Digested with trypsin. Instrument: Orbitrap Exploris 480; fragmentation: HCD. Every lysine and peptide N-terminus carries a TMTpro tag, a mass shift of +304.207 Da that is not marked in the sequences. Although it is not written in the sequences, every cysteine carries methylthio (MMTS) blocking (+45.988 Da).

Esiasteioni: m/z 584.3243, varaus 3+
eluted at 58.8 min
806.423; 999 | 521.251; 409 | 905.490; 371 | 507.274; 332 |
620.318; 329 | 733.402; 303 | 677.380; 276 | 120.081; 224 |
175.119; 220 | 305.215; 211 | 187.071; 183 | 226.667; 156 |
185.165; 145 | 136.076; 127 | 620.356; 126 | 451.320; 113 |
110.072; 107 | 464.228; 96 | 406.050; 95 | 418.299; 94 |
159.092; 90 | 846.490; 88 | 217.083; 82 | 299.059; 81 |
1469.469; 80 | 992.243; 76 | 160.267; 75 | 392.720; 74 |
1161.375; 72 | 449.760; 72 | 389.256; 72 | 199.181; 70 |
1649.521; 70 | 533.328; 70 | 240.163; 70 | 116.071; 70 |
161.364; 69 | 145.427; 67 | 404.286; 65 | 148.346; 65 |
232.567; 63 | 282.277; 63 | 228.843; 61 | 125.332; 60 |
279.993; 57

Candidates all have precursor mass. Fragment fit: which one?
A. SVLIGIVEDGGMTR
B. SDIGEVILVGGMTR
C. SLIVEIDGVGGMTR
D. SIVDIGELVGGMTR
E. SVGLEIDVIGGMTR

The answer is B. Ion matches (b and y): 3 for A, 11 for B, 4 for C, 5 for D and 4 for E.

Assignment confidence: 0.99
Marked peaks: 175.119 -> y1, 464.228 -> y4, 521.251 -> y5, 620.318 -> y6, 733.402 -> y7, 846.490 -> y8, 507.274 -> b2, 620.356 -> b3, 677.380 -> b4, 806.423 -> b5, 905.490 -> b6, 187.071 -> internal GE, 305.215 -> whole tag